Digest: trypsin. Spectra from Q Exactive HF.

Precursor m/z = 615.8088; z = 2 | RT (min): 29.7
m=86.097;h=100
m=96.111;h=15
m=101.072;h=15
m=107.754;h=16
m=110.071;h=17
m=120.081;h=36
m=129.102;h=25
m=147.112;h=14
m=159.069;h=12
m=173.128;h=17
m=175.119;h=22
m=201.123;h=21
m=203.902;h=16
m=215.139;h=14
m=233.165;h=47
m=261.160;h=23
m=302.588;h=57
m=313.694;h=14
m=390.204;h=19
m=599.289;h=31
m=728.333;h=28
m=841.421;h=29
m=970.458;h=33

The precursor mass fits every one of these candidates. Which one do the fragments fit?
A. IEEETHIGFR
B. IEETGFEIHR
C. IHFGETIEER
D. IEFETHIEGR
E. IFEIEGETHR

E, peptide IFEIEGETHR. b and y ions matched in the spectrum: 1 for A, 1 for B, 1 for C, 3 for D and 7 for E.

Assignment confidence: 0.99
Ions assigned: immonium L/I (86.097), immonium H (110.071), immonium F (120.081), y1 (175.119), a2 (233.165), b2 (261.160), b3 (390.204), y5 (599.289), y6 (728.333), y7 (841.421), y8 (970.458)